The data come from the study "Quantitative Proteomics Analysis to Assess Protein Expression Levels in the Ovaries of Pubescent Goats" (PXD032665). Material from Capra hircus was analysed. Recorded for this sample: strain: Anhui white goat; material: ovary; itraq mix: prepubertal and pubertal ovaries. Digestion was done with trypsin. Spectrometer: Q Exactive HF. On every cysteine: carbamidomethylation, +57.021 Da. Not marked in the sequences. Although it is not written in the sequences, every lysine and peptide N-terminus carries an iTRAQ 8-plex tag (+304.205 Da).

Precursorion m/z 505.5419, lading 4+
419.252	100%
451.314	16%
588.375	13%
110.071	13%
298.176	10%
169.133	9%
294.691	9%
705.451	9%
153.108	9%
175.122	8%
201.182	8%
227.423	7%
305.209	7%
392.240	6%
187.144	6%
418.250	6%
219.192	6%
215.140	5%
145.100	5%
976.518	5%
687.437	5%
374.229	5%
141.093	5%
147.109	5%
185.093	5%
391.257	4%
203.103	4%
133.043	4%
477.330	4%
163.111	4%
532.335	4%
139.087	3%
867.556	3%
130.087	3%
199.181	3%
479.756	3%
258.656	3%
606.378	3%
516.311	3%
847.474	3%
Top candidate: NPVTTLLECVHK
Conf.: almost certain
Monoisotopic mass: 2018.1444 Da | Cleavages seen: 7 of 11 | Observed mass: 2018.138 Da | Order not shown by the fragments: V3-L7
Labelled peaks: 451.314 is y1, 588.375 is y2, 294.691 is y2^2+, 687.437 is y3, 847.474 is y4, 976.518 is y5, 419.252 is b1, 516.311 is b2, 479.756 is y5-18^2+, 391.257 is a1, 185.093 is int(TT-18), 187.144 is int(TL-28), 203.103 is int(TT), 215.140 is int(TL), 298.176 is int(PVT), 110.071 is imm. H, 133.043 is imm. C(cam), 305.209 is cleaved tag